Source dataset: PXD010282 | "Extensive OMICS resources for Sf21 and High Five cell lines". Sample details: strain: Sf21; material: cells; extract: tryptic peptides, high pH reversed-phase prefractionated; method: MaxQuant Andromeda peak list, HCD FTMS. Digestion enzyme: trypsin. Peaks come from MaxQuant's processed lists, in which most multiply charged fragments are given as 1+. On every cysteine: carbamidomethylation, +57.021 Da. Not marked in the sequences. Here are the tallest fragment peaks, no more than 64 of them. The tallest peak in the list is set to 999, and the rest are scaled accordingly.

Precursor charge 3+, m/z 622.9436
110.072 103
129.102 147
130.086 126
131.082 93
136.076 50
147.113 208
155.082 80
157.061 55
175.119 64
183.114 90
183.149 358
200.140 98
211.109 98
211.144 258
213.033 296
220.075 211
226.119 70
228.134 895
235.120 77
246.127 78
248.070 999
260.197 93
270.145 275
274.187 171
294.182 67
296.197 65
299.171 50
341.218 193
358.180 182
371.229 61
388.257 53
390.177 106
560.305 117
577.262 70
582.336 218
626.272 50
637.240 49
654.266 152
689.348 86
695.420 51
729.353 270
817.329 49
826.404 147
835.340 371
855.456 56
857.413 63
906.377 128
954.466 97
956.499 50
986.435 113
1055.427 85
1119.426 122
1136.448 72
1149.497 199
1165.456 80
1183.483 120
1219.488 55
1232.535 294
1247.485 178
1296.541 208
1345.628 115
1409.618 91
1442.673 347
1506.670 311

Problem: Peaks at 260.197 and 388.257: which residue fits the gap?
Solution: gap=128.060; residue=glutamine (Q); residue mass=128.059

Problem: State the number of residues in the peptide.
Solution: Peptide length = 15 residues.

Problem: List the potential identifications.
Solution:
1. SCIPLM[+15.9949]YCHEGDQIK - 0.99

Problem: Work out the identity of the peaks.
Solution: {"147.11": "y1", "260.20": "y2", "388.26": "y3", "560.31": "y5", "689.35": "y6", "826.40": "y7", "986.44": "y8", "1149.50": "y9", "1296.54": "y10", "1409.62": "y11", "1506.67": "y12", "248.07": "b2", "654.27": "b10²⁺", "129.10": "y1-H2O", "130.09": "y1-NH3", "371.23": "y3-NH3", "1232.54": "y10-CH4SO", "1345.63": "y11-CH4SO", "1442.67": "y12-CH4SO", "220.08": "a2", "358.18": "PLM[+15.9949] internal", "110.07": "Imm-H", "136.08": "Imm-Y"}

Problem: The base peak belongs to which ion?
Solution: Ion: b2. m/z: 248.070. Corresponds to the first 2 residues (SC), charge 1+.

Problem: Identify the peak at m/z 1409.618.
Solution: The ion y11 gives the peak at m/z 1409.618; it corresponds to the last 11 residues (LMYCHEGDQIK), charge 1+.